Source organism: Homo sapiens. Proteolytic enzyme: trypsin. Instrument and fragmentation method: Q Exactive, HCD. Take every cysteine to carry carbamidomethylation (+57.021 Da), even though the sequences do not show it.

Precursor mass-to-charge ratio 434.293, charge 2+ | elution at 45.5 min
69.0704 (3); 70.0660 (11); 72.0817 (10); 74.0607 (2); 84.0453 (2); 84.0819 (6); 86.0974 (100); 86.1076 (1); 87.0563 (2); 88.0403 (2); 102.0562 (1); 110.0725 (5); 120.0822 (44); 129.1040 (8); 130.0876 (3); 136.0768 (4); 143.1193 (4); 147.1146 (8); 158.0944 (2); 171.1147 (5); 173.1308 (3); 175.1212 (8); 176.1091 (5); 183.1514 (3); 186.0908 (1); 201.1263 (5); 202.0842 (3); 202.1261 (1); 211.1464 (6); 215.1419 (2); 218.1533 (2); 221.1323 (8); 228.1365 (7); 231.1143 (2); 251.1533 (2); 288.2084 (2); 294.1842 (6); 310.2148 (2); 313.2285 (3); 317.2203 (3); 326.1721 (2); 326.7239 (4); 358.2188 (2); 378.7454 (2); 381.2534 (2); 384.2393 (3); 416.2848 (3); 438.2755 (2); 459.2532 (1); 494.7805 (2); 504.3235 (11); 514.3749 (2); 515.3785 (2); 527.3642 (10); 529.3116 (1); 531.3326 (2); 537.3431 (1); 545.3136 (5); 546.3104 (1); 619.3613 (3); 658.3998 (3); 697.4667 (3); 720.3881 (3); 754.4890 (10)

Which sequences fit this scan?
* LGGLPIVAK (0.99)

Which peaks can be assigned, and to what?
147.1146: y1 | 218.1533: y2 | 317.2203: y3 | 527.3642: y5 | 697.4667: y7 | 754.4890: y8 | 171.1147: b2 | 228.1365: b3 | 438.2755: b5 | 129.1040: y1-H2O | 130.0876: y1-NH3 | 201.1263: y2-NH3 | 143.1193: a2 | 183.1514: internal LP-CO | 211.1464: internal LP | 310.2148: internal PIV | 381.2534: internal GLPI | 70.0660: P immonium | 72.0817: V immonium | 84.0819: K-NH3 immonium | 86.0974: L/I immonium

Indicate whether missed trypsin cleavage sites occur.
None present.

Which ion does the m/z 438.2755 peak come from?
The signal at m/z 438.2755 is annotated b5: the first 5 residues (LGGLP), charge 1+.

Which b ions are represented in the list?
b2, b3 and b5.